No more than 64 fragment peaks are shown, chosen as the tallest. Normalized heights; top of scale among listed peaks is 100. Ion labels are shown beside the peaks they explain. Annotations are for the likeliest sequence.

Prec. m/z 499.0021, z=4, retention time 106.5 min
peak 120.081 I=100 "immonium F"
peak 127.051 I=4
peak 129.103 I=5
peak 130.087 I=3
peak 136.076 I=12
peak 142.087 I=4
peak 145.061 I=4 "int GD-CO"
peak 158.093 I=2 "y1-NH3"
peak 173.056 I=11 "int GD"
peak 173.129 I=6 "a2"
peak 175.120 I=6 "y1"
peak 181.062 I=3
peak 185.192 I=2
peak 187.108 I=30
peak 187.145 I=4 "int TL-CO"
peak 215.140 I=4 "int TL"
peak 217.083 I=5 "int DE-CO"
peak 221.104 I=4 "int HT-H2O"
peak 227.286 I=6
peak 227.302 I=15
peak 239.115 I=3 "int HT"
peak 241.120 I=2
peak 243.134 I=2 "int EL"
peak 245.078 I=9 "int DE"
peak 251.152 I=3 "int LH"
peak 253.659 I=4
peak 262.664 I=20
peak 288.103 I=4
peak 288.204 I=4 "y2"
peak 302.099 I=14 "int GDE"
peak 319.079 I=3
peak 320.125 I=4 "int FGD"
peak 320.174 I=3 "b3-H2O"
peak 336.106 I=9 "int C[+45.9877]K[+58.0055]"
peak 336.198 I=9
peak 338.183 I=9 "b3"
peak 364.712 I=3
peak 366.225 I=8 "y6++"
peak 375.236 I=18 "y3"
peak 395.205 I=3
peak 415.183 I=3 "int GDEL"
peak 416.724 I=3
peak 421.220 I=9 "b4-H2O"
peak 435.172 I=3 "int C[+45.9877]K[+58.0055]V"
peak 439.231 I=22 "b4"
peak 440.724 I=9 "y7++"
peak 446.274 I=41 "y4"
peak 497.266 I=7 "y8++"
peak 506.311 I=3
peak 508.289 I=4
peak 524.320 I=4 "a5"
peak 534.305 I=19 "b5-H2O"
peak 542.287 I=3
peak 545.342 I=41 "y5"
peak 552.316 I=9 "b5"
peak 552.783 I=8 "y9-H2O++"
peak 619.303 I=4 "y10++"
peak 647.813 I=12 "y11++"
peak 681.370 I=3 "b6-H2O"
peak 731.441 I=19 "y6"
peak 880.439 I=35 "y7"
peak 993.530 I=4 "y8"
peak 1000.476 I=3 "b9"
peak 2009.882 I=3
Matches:
1. SLHTLFGDELC[+45.9877]K[+58.0055]VASLR	more likely than not, 75%

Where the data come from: Sampled organism(s): Arabidopsis thaliana. Enzymatic digestion was performed using trypsin. Peptides were fragmented with HCD and the spectra were recorded on Orbitrap Exploris 480.